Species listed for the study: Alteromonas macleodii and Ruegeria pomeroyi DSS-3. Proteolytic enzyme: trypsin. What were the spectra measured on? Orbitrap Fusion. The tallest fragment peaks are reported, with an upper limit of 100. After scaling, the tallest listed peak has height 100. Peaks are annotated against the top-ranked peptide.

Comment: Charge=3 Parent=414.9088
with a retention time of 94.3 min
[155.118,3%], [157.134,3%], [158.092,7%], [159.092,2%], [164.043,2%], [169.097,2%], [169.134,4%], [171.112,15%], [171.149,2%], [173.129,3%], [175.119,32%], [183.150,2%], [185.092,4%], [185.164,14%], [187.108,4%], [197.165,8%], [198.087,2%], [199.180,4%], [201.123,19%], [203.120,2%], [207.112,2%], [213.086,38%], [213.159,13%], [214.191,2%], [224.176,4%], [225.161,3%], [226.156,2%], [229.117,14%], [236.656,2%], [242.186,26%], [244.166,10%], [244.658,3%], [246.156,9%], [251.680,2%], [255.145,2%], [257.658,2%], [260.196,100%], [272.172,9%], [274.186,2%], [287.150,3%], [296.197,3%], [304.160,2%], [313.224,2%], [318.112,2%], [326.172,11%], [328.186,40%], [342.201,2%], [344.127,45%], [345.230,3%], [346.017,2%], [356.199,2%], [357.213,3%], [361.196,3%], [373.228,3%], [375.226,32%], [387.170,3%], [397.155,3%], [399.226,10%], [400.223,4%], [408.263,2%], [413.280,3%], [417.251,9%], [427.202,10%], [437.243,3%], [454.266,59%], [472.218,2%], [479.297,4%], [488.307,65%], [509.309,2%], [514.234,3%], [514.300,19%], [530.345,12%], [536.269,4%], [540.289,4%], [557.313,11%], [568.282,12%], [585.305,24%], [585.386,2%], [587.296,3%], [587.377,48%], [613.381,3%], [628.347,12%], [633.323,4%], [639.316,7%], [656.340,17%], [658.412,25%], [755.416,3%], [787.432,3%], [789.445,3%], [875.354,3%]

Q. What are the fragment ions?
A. AV internal (171.112); PD-CO internal (185.092); VL-CO internal (185.164); LD-CO internal (201.123); PD internal (213.086); VL internal (213.159); a2 (214.191); b2-H2O (224.176); b2-NH3 (225.161); LD internal (229.117); b2 (242.186); y4^2 (244.658); y2 (260.196); DMA internal (318.112); LPD internal (326.172); VLD internal (328.186); LDI internal (342.201); PDM internal (344.127); y3-H2O (357.213); y3 (375.226); AVLD internal (399.226); b4-NH3 (437.243); b4 (454.266); y4 (488.307); PDMAV internal (514.234); b10-NH3^2 (540.289); a5 (557.313); b5-NH3 (568.282); b5 (585.305); y5 (587.377); a6 (628.347); b6-NH3 (639.316); b6 (656.340); y6 (658.412); b7 (755.416); y7 (789.445)

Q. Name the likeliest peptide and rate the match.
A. KLPDMAVLDIK (prob. 0.99)